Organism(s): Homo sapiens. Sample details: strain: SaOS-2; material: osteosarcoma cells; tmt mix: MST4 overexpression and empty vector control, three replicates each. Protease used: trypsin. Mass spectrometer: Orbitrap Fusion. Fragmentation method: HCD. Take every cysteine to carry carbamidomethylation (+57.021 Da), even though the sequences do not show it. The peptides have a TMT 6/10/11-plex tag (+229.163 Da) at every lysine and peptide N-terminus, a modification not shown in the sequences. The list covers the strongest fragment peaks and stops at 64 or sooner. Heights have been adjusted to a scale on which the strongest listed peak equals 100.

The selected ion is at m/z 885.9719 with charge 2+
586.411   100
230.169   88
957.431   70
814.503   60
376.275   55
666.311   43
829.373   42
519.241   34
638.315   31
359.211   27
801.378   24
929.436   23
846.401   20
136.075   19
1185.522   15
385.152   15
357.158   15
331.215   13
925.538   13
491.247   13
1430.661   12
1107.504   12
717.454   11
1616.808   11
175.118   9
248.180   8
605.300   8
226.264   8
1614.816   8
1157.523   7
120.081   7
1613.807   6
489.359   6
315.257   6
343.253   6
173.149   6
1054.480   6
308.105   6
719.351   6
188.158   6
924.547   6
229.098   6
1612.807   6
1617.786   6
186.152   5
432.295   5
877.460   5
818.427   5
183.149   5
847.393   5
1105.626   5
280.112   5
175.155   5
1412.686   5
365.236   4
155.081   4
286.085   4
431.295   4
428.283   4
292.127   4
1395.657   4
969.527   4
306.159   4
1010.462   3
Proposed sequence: ECFYQPMPLK (prob. 0.99)
Chemical formula: C76[13C]8H129N15[15N]2O20S2 | Mass error: +2.4 ppm | Cleavages seen: 9 of 9 | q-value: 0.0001 | Species: Homo sapiens | Measured neutral mass: 1769.929 Da | Residues whose order the peaks leave open: none
Fragment annotation: 120.081 Imm-F; 136.075 Imm-Y; 229.098 int PM; 230.169 cleaved tag; 280.112 int CF-CO; 292.127 int YQ; 308.105 int CF; 331.215 a_1; 357.158 int QPM; 359.211 b_1; 376.275 y_1; 489.359 y_2; 491.247 a_2; 519.241 b_2; 586.411 y_3; 638.315 a_3; 666.311 b_3; 717.454 y_4; 801.378 a_4; 814.503 y_5; 829.373 b_4; 877.460 p-NH3^2+; 925.538 y_6-NH3; 929.436 a_5; 957.431 b_5; 1054.480 b_6; 1105.626 y_7; 1157.523 a_7; 1185.522 b_7; 1395.657 b_9